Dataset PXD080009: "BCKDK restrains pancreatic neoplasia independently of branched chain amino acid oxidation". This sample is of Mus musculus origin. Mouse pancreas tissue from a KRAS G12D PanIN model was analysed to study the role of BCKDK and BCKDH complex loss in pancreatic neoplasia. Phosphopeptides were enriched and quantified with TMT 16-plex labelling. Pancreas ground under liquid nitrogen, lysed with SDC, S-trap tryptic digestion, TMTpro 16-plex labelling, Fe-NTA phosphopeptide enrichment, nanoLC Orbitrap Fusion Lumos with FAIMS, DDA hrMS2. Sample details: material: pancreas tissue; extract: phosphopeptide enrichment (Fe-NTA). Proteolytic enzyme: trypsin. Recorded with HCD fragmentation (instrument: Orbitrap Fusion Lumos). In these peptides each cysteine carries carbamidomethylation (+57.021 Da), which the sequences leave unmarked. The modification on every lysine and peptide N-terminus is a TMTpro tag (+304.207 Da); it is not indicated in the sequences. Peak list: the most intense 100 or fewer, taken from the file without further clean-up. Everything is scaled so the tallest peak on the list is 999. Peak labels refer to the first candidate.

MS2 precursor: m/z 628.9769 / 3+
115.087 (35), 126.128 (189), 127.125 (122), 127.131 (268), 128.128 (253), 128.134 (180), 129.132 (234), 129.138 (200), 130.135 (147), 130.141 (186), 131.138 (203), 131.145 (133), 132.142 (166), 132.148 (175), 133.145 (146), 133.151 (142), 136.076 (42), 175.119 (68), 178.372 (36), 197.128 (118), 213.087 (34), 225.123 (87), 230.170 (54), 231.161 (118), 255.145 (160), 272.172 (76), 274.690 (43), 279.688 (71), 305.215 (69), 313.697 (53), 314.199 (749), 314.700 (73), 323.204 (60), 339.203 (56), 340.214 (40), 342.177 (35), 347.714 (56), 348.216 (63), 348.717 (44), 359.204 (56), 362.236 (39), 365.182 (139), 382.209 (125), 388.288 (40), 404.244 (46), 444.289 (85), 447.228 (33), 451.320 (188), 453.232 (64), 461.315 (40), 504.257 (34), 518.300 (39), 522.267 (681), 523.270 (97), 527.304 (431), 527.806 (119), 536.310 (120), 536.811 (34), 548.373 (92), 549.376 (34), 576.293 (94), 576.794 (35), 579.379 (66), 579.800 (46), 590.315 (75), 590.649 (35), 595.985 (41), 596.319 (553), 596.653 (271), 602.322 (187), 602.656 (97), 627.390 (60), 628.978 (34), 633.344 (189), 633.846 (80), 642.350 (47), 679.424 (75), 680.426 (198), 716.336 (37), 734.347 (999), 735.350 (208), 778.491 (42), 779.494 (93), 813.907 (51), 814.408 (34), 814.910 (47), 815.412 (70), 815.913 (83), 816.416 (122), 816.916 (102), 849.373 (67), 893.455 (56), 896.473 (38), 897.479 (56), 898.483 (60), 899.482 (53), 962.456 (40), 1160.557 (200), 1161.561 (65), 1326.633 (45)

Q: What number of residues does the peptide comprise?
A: Residues: 13.

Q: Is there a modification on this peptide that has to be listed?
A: Yes, list phosphorylation on S3.

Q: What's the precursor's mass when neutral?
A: 1883.909 Da; that is (m/z − 1.00728) times 3.

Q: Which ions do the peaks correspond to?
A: y1 +R at 175.119, y2 +P at 272.172, y3 +S at 359.204, y4 +Y at 522.267, y6 +PD at 734.347, y7 +D at 849.373, y8 +L at 962.456, y10 +PT at 1160.557, b1 +R at 461.315, b1^2 at 231.161, b2^2 +P at 279.688, b7^2 at 576.293, y2-17 at 255.145, y3-17 at 342.177, y4-18 at 504.257, y6-18 at 716.336, y12-98 at 1326.633, b3-98^2 at 314.199, b5-18^2 at 453.232, b7-98^2 at 527.304, b9-98^2 at 633.344, parent-98^3 at 596.319, parent^3 at 628.978, int. DP at 213.087, imm(Y) at 136.076, whole tag at 305.215, reporter ion at 126.128, reporter ion at 127.125, reporter ion at 127.131, reporter ion at 128.128, reporter ion at 128.134, reporter ion at 129.132, reporter ion at 129.138, reporter ion at 130.135, reporter ion at 130.141, reporter ion at 131.138, reporter ion at 131.145, reporter ion at 132.142, reporter ion at 132.148, reporter ion at 133.145, reporter ion at 133.151, b3-98^2 isotope at 314.700, y4 isotope at 523.270, b7-98^2 isotope at 527.806, b7^2 isotope at 576.794, parent-98^3 isotope at 596.653, b9-98^2 isotope at 633.846, y6 isotope at 735.350, y10 isotope at 1161.561

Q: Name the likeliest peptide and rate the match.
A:
1. RPS(+79.97)PTLDPDYSPR, probability 0.99

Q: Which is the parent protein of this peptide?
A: Testis specific 10 interacting protein (Tsga10ip, A0A494BAR6), residues 555 to 567.

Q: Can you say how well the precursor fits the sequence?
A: Calculation gives m/z 628.9774, hence an error of -0.8 ppm.